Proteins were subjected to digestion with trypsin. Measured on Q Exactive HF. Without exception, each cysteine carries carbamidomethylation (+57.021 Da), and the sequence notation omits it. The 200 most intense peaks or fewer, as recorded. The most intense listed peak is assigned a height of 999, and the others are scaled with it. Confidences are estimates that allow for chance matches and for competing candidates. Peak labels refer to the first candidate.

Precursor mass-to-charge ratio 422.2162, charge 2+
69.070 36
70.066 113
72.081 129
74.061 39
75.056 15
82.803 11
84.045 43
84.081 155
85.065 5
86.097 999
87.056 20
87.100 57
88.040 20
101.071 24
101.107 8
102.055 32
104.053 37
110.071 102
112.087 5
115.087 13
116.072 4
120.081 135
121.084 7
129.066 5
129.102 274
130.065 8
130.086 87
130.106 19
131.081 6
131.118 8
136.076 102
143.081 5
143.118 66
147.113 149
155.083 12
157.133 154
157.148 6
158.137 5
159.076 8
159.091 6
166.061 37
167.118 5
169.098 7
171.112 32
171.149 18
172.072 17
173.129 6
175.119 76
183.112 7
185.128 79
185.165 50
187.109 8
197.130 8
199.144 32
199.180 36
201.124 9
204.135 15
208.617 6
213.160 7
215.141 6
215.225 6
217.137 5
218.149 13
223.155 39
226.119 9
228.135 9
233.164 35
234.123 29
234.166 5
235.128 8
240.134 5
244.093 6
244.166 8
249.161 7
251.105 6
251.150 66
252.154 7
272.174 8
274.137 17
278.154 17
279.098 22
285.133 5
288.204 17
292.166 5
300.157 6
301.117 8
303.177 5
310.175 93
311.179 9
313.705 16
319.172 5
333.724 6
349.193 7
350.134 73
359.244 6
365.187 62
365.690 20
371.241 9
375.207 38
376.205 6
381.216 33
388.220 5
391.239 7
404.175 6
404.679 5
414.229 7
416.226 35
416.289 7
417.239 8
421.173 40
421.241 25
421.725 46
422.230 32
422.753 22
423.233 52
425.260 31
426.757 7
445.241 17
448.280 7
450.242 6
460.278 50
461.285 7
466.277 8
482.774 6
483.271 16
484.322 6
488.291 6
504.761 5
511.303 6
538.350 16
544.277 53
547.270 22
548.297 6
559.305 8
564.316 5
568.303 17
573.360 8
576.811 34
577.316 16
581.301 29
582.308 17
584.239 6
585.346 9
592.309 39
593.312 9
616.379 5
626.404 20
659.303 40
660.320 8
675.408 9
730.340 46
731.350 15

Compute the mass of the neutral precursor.
The neutral mass is 842.418 Da, from (m/z − 1.00728) × 2.

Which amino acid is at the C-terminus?
Lysine (K).

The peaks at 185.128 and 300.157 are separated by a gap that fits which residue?
The step is 115.029; aspartate (D) has residue mass 115.027 and matches it.

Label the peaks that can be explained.
86.097 [immonium L/I] | 129.102 [y1-H2O] | 84.081 [immonium K-NH3] | 157.133 [a2] | 147.113 [y1] | 136.076 [immonium Y] | 310.175 [y2] | 130.086 [y1-NH3] | 185.128 [b2] | 350.134 [ADY internal] | 87.100 [immonium L/I isotope] | 544.277 [y4] | 730.340 [y6] | 421.173 [ADYA internal] | 659.303 [y5] | 381.216 [y3] | 279.098 [DY internal] | 88.040 [immonium D] | 130.106 [y1-H2O isotope] | 731.350 [y6 isotope] | 311.179 [y2 isotope] | 101.107 [immonium K] | 300.157 [b3] | 158.137 [a2 isotope] | 292.166 [y2-H2O] | 167.118 [b2-H2O]

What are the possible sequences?
IADYAYK
Confidence: 0.99

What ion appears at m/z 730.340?
The signal at m/z 730.340 is annotated y6: the last 6 residues (ADYAYK), charge 1+.